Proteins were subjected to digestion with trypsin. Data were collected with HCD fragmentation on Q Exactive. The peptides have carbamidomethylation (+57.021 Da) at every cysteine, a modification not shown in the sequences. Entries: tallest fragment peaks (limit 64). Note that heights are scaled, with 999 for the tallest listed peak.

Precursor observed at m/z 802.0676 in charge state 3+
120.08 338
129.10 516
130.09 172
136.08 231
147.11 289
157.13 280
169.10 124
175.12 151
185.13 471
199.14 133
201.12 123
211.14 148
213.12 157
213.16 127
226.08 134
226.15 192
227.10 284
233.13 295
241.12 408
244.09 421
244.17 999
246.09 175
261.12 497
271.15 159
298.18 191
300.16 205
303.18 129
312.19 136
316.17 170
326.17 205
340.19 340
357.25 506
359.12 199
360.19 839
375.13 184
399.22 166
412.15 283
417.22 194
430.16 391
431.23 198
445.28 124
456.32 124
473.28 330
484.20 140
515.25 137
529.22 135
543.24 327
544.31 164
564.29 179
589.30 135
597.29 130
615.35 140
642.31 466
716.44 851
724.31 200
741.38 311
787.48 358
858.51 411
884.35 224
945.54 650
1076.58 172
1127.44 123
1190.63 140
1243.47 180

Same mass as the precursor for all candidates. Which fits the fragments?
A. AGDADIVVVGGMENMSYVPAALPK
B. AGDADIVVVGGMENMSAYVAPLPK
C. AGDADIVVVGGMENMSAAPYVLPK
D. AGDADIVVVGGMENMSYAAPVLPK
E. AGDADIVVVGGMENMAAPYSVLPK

Best fit: C
Compare the matched b and y ions: 13 for A, 14 for B, 16 for C, 14 for D and 13 for E.

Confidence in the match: 99%
Peaks accounted for: 129.10 y1-H2O; 130.09 y1-NH3; 136.08 Y immonium; 147.11 y1; 169.10 int. AP; 199.14 int. VV; 211.14 int. LP; 213.16 int. IV; 226.08 b3-H2O; 226.15 y2-H2O; 233.13 int. PY-CO; 244.09 b3; 244.17 y2; 246.09 int. NM; 261.12 int. PY; 300.16 int. ADI; 357.25 y3; 359.12 int. GDAD; 360.19 int. PYV; 375.13 int. MEN; 399.22 int. ADIV; 412.15 b5-H2O; 430.16 b5; 431.23 int. APYV; 456.32 y4; 473.28 y9++; 543.24 b6; 642.31 b7; 716.44 y6; 741.38 b8; 787.48 y7; 858.51 y8; 945.54 y9; 1076.58 y10; 1190.63 y11